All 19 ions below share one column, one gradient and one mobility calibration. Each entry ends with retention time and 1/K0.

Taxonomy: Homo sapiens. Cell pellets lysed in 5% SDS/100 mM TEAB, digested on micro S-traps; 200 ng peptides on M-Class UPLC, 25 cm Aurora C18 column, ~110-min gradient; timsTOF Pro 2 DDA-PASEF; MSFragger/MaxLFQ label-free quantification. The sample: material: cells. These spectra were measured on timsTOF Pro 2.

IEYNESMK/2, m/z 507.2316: 39.2 min, 1/K0 0.814
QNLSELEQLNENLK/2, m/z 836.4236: 80.4 min, 1/K0 1.037
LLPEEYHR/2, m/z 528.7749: 40.7 min, 1/K0 0.858
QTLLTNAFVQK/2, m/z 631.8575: 70.9 min, 1/K0 0.925
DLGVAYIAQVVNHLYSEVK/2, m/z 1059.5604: 115.1 min, 1/K0 1.286
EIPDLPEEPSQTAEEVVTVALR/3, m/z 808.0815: 107.4 min, 1/K0 1.012
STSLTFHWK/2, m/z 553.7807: 58.8 min, 1/K0 0.873
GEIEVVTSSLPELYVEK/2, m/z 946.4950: 98.3 min, 1/K0 1.106
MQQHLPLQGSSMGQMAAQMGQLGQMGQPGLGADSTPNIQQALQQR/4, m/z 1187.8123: 102.5 min, 1/K0 1.209
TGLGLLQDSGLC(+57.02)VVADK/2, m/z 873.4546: 94.8 min, 1/K0 1.101
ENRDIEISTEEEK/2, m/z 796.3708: 41.0 min, 1/K0 0.998
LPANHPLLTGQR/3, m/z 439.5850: 42.2 min, 1/K0 0.760
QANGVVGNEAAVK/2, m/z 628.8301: 37.7 min, 1/K0 0.913
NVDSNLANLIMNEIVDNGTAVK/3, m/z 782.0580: 112.8 min, 1/K0 0.980
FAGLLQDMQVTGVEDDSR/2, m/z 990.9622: 94.7 min, 1/K0 1.124
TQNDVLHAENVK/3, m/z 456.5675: 38.5 min, 1/K0 0.787
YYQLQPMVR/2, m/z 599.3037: 64.4 min, 1/K0 0.900
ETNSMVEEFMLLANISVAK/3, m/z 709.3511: 115.0 min, 1/K0 0.945
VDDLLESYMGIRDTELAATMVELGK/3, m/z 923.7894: 110.7 min, 1/K0 1.119